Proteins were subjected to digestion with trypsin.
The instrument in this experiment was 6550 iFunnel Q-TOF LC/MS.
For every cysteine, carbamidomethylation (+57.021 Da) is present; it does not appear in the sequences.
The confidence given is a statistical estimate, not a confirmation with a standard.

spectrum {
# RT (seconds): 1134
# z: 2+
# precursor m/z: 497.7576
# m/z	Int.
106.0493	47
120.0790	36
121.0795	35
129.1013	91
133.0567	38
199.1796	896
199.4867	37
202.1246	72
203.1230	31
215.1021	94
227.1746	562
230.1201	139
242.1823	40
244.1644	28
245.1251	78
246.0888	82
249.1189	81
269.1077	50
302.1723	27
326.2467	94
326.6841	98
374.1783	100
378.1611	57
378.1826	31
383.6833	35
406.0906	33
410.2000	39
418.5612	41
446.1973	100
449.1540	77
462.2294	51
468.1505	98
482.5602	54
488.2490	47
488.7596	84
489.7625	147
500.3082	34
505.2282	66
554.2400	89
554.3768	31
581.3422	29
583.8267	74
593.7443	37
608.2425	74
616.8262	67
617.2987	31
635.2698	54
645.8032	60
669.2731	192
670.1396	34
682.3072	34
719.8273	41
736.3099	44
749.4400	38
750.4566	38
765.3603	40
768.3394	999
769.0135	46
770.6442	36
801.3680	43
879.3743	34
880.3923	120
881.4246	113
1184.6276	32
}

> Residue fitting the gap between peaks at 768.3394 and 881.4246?
The residue matching the gap of 113.0852 is leucine or isoleucine (L/I), residue mass 113.0841.

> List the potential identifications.
1. ILVDYDEK (probable)

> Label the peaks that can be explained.
129.1013 -> y1-H2O, 199.1796 -> a2, 215.1021 -> int. VD, 227.1746 -> b2, 326.2467 -> b3, 488.7596 -> p-H2O^2, 554.2400 -> y4, 669.2731 -> y5, 768.3394 -> y6, 881.4246 -> y7